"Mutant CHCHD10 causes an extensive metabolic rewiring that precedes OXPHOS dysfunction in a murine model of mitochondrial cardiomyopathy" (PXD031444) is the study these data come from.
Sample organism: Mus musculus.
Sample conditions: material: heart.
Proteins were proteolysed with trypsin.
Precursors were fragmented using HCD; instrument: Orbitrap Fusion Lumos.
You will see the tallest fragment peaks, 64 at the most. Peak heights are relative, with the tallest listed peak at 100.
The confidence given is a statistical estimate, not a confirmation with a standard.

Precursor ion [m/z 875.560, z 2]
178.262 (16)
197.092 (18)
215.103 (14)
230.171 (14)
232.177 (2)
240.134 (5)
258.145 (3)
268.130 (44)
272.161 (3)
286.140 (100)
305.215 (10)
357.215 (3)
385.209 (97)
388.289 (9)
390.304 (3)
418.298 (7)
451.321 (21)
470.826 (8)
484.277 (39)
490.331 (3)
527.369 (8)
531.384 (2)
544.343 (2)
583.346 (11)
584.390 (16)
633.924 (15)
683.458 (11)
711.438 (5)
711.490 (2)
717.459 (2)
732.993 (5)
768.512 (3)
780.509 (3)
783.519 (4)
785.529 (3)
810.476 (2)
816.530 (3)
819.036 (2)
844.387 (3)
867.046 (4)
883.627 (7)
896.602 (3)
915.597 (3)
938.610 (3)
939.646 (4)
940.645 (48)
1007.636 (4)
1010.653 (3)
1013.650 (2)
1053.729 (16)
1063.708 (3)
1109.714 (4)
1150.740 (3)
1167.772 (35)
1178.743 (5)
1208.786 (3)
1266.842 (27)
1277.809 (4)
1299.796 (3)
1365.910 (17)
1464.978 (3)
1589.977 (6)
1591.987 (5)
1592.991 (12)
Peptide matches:
* [Acetyl]-ATAVVVNIGK[TMTpro]K[TMTpro], almost certain, 99%
PTMs: acetylation on the N-terminus, a TMTpro tag on K10 and a TMTpro tag on K11 | Chemical formula: C67[13C]14H142N16[15N]4O21 | Monoisotopic mass: 1749.1010 Da | Share of listed intensity explained: 78% | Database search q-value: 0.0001 | From protein: Bifunctional phosphoribosylaminoimidazole carboxylase/phosphoribosylaminoimidazole succinocarboxamide synthetase (Paics, Q9DCL9) | Location: 2-12 | Taxon: Mus musculus | Measured neutral mass: 1749.105 Da
Marked peaks: 197.092 (b2-H2O); 215.103 (b2); 258.145 (a3); 268.130 (b3-H2O); 272.161 (internal TAV); 286.140 (b3); 305.215 (tag ion); 357.215 (a4); 385.209 (b4); 451.321 (y1); 484.277 (b5); 490.331 (internal GK[TMTpro]); 583.346 (b6); 584.390 (y5²⁺); 633.924 (y6²⁺); 683.458 (y7²⁺); 717.459 (internal NIGK[TMTpro]); 732.993 (y8²⁺); 768.512 (y9²⁺); 810.476 (b8); 819.036 (y10²⁺); 867.046 (p-NH3²⁺); 883.627 (y2); 940.645 (y3); 1053.729 (y4); 1150.740 (y5-NH3); 1167.772 (y5); 1266.842 (y6); 1299.796 (b10); 1365.910 (y7); 1464.978 (y8)